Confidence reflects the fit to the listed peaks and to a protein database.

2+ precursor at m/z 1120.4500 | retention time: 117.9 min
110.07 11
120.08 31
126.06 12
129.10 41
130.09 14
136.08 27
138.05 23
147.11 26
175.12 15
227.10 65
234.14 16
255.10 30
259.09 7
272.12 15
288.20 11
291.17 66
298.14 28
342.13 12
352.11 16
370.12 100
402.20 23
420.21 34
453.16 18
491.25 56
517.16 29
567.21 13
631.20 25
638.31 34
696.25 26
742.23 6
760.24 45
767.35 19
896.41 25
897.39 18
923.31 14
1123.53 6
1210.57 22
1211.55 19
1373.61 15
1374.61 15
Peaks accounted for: {"120.08": "immonium F", "129.10": "y1-H2O", "130.09": "y1-NH3", "136.08": "immonium Y", "147.11": "y1", "234.14": "y2", "259.09": "internal EE", "291.17": "y3", "402.20": "y4-H2O", "420.21": "y4", "491.25": "y5", "638.31": "y6", "767.35": "y7", "896.41": "y8", "1123.53": "y10", "1210.57": "y11", "1373.61": "y12", "1374.61": "y12 13C"}
Best candidate: TMEDM(+15.99)NEYSNIEEFAEGSK (0.75); alternatively TM(+15.99)EDMNEYSNIEEFAEGSK (0.20)
These differ only in where the modification sits.
Source protein: Heterogeneous nuclear ribonucleoprotein D-like (HNRNPDL, O14979); Taxon: Homo sapiens

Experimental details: The sample was prepared from Homo sapiens. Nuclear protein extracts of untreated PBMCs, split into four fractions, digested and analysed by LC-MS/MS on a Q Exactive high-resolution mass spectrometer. Conditions of this sample: material: peripheral blood mononuclear cells; treatment: untreated control; extract: nuclear proteins; method: Q Exactive LC-MS/MS. The fragmentation method was HCD.